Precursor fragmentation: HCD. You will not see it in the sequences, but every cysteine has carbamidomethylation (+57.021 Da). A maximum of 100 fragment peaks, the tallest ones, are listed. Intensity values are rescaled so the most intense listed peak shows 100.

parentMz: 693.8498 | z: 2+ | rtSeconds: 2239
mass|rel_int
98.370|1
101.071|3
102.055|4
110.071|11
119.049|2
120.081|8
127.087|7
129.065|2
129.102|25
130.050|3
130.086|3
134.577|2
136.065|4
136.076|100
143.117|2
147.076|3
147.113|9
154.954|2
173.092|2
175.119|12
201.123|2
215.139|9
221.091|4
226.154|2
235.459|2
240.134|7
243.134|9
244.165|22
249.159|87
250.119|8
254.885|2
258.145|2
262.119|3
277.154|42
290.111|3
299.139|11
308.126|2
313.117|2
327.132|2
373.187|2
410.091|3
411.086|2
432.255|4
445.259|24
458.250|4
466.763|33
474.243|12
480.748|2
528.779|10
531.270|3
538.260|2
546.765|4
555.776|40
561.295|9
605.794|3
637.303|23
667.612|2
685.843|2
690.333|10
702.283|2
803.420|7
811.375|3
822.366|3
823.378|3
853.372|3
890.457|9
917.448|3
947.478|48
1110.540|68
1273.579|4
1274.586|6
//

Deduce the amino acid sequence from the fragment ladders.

Precursor m/z = 693.8498, charge = 2+, neutral mass = 1385.685 Da.

In the y series, reading runs from the C-terminus and begins at water plus a proton (19.018):
y1 175.119: +156.101 = R
y3 432.255: +257.136 = possibly A + W, or E + K, or R + T (order not shown)
y4 561.295: +129.040 = E
y5 690.333: +129.038 = E
y6 803.420: +113.087 = L/I
y7 890.457: +87.037 = S
y8 947.478: +57.021 = G
y9 1110.540: +163.062 = Y
Spacing between the final y ion and MH+: 276.15 = possibly L/I + Y (order not shown)

The steps fix <276.15>YGSLEE<257.136>R, where a mass stands for residues that they leave open. Mass does not tell L from I, so L stands for either.

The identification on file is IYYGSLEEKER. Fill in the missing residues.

- IY: calculated 276.147, observed 276.15
- KE: calculated 257.138, observed 257.136
The whole peptide comes to 1385.683 Da, against 1385.685 measured.

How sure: firm, 99%
Explained peaks: 136.076 = immonium Y; 249.159 = a2; 1110.540 = y9; 947.478 = y8; 277.154 = b2; 555.776 = y9++; 637.303 = y10++; 175.119 = y1; 474.243 = y8++; 299.139 = internal YY-CO; 690.333 = y5; 561.295 = y4; 890.457 = y7; 243.134 = internal LE; 215.139 = internal LE-CO; 803.420 = y6; 240.134 = internal EK-H2O; 102.055 = immonium E; 546.765 = y9-H2O++; 432.255 = y3; 221.091 = internal YG; 258.145 = internal EK; 201.123 = internal SL; 327.132 = internal YY